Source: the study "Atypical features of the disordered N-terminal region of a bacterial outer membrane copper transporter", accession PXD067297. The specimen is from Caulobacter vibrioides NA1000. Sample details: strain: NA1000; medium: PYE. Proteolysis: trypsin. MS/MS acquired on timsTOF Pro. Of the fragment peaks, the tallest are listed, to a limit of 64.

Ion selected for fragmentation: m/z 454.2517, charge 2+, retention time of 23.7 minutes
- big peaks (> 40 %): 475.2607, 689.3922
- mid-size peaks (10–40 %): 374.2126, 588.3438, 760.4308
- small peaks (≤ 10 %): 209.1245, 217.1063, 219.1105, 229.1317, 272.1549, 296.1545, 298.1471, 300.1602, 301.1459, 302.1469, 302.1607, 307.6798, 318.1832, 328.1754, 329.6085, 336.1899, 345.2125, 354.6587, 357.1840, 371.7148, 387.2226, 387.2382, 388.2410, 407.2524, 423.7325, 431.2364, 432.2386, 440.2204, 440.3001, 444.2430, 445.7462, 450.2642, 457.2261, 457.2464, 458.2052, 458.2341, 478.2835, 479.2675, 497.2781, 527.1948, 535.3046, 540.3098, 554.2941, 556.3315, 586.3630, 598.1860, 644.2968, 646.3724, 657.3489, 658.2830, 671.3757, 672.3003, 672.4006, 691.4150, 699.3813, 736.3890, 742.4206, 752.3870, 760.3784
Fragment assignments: b2 219.1105; y2-NH3 229.1317; b3-H2O 302.1469; y7-H2O^2+ 336.1899; y4-NH3 357.1840; y8-H2O^2+ 371.7148; y4 374.2126; internal-ATLT 387.2226; y5-H2O 457.2464; y5-NH3 458.2341; y5 475.2607; y6 588.3438; y7-H2O 671.3757; y7 689.3922; y8-H2O 742.4206; y8 760.4308
Rank 1: FATLTGAAR
Confidence: 99%
Modified residues: none
Molecular formula: C40H66N12O12
Monoisotopic mass: 906.4923 Da
Error: -3.8 ppm
Bond coverage: 5 of 8
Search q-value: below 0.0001
From protein: Leucyl aminopeptidase (CCNA_03032, A0A0H3CDR6)
Position in protein: 339-347
Species: Caulobacter vibrioides
Precursor neutral mass: 906.489 Da
Stretches of unproven order: G6-R9